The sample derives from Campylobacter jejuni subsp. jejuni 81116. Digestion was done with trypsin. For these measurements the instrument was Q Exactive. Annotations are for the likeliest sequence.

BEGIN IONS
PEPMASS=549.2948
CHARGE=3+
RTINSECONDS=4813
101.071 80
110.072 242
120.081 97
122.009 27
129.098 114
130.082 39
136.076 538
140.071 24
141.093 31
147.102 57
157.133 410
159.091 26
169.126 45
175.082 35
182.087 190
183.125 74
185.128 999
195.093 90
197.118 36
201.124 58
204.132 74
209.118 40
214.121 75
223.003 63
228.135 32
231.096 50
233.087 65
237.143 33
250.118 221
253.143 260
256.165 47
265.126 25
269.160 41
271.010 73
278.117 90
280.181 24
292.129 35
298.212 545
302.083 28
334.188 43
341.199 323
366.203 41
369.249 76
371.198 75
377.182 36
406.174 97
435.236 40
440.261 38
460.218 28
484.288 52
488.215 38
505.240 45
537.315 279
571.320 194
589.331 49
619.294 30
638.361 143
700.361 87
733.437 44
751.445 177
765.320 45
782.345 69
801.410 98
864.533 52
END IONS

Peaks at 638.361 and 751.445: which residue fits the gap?
Measured gap 113.084 versus residue mass 113.084: a match to leucine or isoleucine (L/I).

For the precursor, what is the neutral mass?
1644.863 Da [(m/z − 1.00728) × 3].

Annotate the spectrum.
204.132 is y2 | 341.199 is y3 | 440.261 is y4 | 537.315 is y5 | 269.160 is y5 2+ | 638.361 is y6 | 751.445 is y7 | 864.533 is y8 | 571.320 is y10 2+ | 278.117 is b2 | 406.174 is b3 | 505.240 is b4 | 782.345 is b6 | 733.437 is y7-H2O | 488.215 is b4-NH3 | 765.320 is b6-NH3 | 250.118 is a2 | 334.188 is internal PVH | 377.182 is internal VNY | 435.236 is internal TPVH | 101.071 is Imm-Q | 110.072 is Imm-H | 136.076 is Imm-Y

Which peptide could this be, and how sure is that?
1. NYQVNYILTPVHGK, 99%